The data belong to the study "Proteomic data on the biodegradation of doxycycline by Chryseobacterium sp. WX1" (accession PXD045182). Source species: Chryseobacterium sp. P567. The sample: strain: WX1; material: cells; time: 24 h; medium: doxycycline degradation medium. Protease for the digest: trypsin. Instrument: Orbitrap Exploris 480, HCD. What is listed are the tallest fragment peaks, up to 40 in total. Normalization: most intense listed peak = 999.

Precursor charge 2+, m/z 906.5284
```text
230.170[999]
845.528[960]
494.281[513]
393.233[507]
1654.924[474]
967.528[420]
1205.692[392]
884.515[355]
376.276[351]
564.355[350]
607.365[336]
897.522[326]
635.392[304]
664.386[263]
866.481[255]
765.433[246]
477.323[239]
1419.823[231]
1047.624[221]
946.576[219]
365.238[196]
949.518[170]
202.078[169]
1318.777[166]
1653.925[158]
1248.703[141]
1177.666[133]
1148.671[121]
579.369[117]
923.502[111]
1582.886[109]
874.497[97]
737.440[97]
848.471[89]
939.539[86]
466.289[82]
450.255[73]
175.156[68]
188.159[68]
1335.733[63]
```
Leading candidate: [TMT6plex]-YTLGTTTPLASTK[TMT6plex]
Confidence: 0.99
Mods: a TMT 6/10/11-plex tag on the N-terminus and a TMT 6/10/11-plex tag on K13
Error: -1.3 ppm
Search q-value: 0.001
Observed mass: 1811.042 Da
Order taken from the database: P8-L9
What each peak is:
230.170 tag ion
365.238 a1
376.276 y1
393.233 b1
466.289 a2
477.323 y2
494.281 b2
564.355 y3
579.369 a3
607.365 b3
635.392 y4
664.386 b4
737.440 a5
765.433 b5
845.528 y6
848.471 b6-H2O
866.481 b6
897.522 parent-H2O²⁺
939.539 a7
946.576 y7
949.518 b7-H2O
967.528 b7
1047.624 y8
1148.671 y9
1177.666 b9
1205.692 y10
1248.703 b10
1318.777 y11
1335.733 b11
1419.823 y12